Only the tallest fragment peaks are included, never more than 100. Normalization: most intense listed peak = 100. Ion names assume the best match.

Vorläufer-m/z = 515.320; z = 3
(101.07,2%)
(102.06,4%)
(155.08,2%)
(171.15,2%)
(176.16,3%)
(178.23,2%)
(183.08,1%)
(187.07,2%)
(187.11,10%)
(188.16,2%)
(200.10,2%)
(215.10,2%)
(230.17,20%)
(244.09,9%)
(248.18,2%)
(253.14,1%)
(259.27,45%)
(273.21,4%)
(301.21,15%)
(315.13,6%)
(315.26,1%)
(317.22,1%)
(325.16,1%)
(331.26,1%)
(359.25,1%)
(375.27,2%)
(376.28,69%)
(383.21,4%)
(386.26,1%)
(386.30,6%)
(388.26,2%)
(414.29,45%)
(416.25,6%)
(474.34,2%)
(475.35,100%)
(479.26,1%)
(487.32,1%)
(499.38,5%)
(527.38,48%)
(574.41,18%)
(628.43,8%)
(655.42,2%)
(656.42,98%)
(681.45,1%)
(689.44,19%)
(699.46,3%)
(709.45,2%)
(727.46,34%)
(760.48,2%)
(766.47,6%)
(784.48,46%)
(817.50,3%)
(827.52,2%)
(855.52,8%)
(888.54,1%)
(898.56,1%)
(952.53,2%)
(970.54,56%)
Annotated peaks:
y2 475.35
b4 656.42
y1 376.28
b8 970.54
b3 527.38
b6 784.48
b2 414.29
b5 727.46
tag ion 230.17
y4 689.44
y3 574.41
b1 301.21
int DV-CO 187.11
int GAD 244.09
a4 628.43
b7 855.52
a2 386.30
int AGAD 315.13
b6-H2O 766.47
a3 499.38
a1 273.21
imm(E) 102.06
y6 817.50
a5 699.46
int AGA 200.10
a7 827.52
y5 760.48
b5-H2O 709.45
int AD 187.07
int DV 215.10
b8-H2O 952.53
y1-NH3 359.25
y7 888.54
Possible sequences:
* [TMT6plex]-ALIEAGADVVK[TMT6plex] [99%]
Share of listed intensity explained: 88%; From protein: Inosine-5'-monophosphate dehydrogenase (guaB, P21879); Protein positions: 289-299; Protein's organism: Bacillus subtilis

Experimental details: Sample from Bacillus subtilis PY79. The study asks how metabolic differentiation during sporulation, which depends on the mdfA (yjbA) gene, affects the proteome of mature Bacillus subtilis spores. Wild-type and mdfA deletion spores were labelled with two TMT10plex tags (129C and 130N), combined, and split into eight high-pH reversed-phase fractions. Experimental condition: strain: PY79; material: mature spores; extract: high pH reversed-phase peptide fraction; fraction: 4. The peptides come from proteins digested with trypsin. The peptides were measured on Orbitrap Fusion.